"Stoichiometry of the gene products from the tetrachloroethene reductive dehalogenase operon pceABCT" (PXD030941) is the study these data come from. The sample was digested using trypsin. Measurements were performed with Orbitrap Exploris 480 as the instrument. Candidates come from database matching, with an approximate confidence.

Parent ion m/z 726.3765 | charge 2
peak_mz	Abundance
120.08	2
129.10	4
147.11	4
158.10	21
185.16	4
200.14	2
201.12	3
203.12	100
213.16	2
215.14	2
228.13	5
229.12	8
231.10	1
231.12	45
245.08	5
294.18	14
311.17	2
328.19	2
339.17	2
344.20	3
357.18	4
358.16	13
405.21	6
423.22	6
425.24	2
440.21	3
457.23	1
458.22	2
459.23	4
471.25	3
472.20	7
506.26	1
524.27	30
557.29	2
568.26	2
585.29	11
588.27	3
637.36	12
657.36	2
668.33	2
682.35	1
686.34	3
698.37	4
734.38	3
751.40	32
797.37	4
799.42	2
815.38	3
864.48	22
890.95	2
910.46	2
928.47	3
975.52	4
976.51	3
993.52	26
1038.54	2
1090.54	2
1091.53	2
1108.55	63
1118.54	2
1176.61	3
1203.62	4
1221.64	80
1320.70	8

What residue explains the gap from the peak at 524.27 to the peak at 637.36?
The residue matching the gap of 113.09 is leucine or isoleucine (L/I), residue mass 113.08.

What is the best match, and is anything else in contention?
MVLDEINITEFK
Probability correct: 0.99

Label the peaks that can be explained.
a2+ at 203.12 | y10+ at 1221.64 | y9+ at 1108.55 | b2+ at 231.12 | y6+ at 751.40 | y4+ at 524.27 | y8+ at 993.52 | y7+ at 864.48 | y2+ at 294.18 | int(LDE) at 358.16 | y5+ at 637.36 | y11+ at 1320.70 | int(LD) at 229.12 | int(DEIN) at 472.20 | y3+ at 423.22 | y3-H2O+ at 405.21 | int(IN) at 228.13 | int(DE) at 245.08 | y10-H2O+ at 1203.62 | y1+ at 147.11 | b4+ at 459.23 | y1-H2O+ at 129.10 | int(VL-CO) at 185.16 | y8-H2O+ at 975.52 | int(EIN) at 357.18 | b3+ at 344.20 | b5+ at 588.27 | int(LDEI) at 471.25 | y6-NH3+ at 734.38 | int(LD-CO) at 201.12 | y9-NH3+ at 1091.53 | int(NITE) at 458.22 | immonium F at 120.08 | y9-H2O+ at 1090.54 | int(VL) at 213.16 | int(IT) at 215.14 | int(VLD) at 328.19 | int(IN-CO) at 200.14 | int(EIN-H2O) at 339.17 | y4-H2O+ at 506.26 | int(VLDE) at 457.23 | int(TE) at 231.10

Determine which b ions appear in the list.
b2, b3, b4 and b5.